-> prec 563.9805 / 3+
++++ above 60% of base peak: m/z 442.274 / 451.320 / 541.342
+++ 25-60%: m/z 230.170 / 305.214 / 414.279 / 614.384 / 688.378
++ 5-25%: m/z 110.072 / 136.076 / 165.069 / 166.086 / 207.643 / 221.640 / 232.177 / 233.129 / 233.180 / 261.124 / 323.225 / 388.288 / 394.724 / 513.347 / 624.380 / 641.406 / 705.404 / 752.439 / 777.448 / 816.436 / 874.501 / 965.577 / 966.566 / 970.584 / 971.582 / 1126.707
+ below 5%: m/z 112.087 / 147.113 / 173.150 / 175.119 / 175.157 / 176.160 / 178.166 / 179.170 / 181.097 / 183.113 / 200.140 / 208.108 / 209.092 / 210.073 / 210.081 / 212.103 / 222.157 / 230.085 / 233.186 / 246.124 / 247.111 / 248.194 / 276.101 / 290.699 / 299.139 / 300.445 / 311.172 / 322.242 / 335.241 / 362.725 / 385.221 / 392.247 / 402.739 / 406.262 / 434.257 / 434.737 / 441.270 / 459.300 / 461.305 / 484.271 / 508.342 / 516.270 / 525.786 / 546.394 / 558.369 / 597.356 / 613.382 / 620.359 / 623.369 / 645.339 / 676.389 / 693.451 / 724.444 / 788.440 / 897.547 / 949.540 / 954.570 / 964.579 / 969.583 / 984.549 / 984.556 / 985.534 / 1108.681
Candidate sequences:
1) (tmtpro)-HVM(ox)QPYYK(tmtpro) (prob. 99%)
Calculated mass: 1688.9205 Da; Intensity explained: 65%; Bonds covered: 7 of 7; Measured neutral mass: 1688.920 Da; Order taken from the database: none
Annotated peaks:
110.072,immonium H
136.076,immonium Y
221.640,b1²⁺
233.129,internal PY-CO
247.111,internal VM(ox)
261.124,internal PY
276.101,internal M(ox)Q
305.214,whole tag
414.279,a1
442.274,b1
451.320,y1
513.347,a2
541.342,b2
597.356,y2-NH3
614.384,y2
624.380,b3-CH4SO
688.378,b3
752.439,b4-CH4SO
777.448,y3
788.440,a4
816.436,b4
874.501,y4
985.534,y5-NH3

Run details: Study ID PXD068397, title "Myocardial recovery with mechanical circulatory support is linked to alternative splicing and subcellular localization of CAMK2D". The sample was obtained from Homo sapiens. The peptides come from proteins digested with trypsin. The measurements were made on Q Exactive HF-X. Fragment m/z values are singly charged equivalents where a charge could be assigned, and as recorded otherwise.